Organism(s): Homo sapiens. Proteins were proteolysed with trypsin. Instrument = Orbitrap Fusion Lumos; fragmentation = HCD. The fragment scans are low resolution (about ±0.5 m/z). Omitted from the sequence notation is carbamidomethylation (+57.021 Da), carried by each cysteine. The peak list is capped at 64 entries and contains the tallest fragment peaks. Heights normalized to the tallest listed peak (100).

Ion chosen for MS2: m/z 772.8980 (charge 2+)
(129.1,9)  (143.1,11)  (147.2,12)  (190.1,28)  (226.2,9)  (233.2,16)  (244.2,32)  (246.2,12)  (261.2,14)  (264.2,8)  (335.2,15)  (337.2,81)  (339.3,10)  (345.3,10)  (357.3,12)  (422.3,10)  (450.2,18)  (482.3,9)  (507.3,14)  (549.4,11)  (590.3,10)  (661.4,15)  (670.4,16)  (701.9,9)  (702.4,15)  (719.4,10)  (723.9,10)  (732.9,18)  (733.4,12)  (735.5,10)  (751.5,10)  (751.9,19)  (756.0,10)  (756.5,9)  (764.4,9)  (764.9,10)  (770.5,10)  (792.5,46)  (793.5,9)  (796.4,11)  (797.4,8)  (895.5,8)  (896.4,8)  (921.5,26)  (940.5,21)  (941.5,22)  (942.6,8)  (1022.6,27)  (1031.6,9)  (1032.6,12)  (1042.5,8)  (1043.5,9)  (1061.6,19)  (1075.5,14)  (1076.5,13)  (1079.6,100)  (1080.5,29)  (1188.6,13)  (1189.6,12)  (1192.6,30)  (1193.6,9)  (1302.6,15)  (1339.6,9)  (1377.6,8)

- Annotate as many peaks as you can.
  y1 (147.2), y6 2+ (337.2), y9 (1075.5), y10 (1188.6), y12 2+ (701.9), b1 (143.1), b3 (357.3), y1-H2O (129.1), y5-H2O (507.3), b3-H2O (339.3), a9 (1079.6), b2-H2O or y2-H2O (226.2), y2 or b2 (244.2)

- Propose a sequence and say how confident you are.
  {"(+43.01)-VTILCDKFSGHPK": "good"}

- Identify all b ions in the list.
  b1 and b3.

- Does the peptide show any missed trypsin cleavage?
  Total missed: 1 (after K7).

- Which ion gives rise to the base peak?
  m/z 1079.6 is a9: the first 9 residues (VTILCDKFS), charge 1+, minus CO.

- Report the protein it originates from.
  Polyadenylate-binding protein 2 (PABPN1, Q86U42), residues 201 to 213 (shared; other genes: 2).